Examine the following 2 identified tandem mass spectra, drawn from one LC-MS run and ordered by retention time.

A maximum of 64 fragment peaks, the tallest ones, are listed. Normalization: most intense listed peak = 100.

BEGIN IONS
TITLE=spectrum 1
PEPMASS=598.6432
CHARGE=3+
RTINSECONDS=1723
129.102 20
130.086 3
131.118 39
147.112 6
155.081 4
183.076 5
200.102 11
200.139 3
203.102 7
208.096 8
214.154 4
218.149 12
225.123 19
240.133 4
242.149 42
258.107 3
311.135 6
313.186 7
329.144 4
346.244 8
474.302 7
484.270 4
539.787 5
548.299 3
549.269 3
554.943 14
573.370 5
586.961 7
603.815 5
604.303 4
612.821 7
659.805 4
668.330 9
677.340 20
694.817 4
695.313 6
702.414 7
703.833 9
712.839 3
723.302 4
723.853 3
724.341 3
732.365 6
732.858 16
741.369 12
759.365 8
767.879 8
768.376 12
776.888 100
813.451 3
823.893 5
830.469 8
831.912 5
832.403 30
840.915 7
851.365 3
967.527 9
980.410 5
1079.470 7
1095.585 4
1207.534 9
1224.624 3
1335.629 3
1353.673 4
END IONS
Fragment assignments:
776.888 → y13++
242.149 → b2
832.403 → y14-NH3++
677.340 → y11++
129.102 → y1-H2O
225.123 → b2-NH3
732.858 → y12-NH3++
741.369 → y12++
768.376 → y13-NH3++
218.149 → y2
200.102 → int. QA
668.330 → y11-H2O++
967.527 → y8
767.879 → y13-H2O++
346.244 → y3
830.469 → y7
702.414 → y6
612.821 → y10++
313.186 → b3
474.302 → y4
840.915 → y14++
732.365 → y12-H2O++
311.135 → int. AQE-H2O
147.112 → y1
603.815 → y10-H2O++
573.370 → y5
539.787 → y9-NH3++
831.912 → y14-H2O++
1353.673 → y11
214.154 → a2
329.144 → int. AQE
1095.585 → y9
604.303 → y10-NH3++
484.270 → y8++
130.086 → y1-NH3
200.139 → y2-H2O
548.299 → y9++
258.107 → int. QE
1224.624 → y10
813.451 → y7-NH3
Rank 1: LQAQEEQHQEVQKAK 0.99
Theoretical neutral mass: 1792.9068 Da

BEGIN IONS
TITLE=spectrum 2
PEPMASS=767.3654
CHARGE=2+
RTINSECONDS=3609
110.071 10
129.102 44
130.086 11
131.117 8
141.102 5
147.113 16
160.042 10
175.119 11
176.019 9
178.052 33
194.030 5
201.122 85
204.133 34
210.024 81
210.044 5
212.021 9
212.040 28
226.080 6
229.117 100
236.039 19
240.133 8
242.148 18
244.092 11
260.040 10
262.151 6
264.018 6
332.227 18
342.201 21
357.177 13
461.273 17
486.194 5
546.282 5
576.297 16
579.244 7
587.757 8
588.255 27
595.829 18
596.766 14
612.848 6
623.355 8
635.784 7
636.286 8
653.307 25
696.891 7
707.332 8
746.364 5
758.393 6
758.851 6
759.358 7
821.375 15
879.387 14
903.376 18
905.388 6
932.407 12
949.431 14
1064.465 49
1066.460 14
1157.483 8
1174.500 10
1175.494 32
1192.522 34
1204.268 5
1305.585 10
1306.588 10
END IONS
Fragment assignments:
229.117 → b2
201.122 → a2
1064.465 → y9
129.102 → y1-H2O
1192.522 → y10
204.133 → y2
1175.494 → y10-NH3
588.255 → y10-NH3++
653.307 → y11++
342.201 → b3
332.227 → y3
242.148 → int. IQ
461.273 → y4
147.113 → y1
576.297 → y5
821.375 → y7
949.431 → y8
596.766 → y10++
357.177 → int. IQD
932.407 → y8-NH3
130.086 → y1-NH3
244.092 → int. QD
1174.500 → y10-H2O
707.332 → y6
587.757 → y10-H2O++
759.358 → parent-NH3++ iso1
758.851 → parent-NH3++
486.194 → int. QDQN
Rank 1: DLIQDQNMDEKGK 0.99
Theoretical neutral mass: 1532.7141 Da

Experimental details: The study's record names Homo sapiens and Mus musculus. Proteins were subjected to digestion with trypsin. Source instrument: Q Exactive.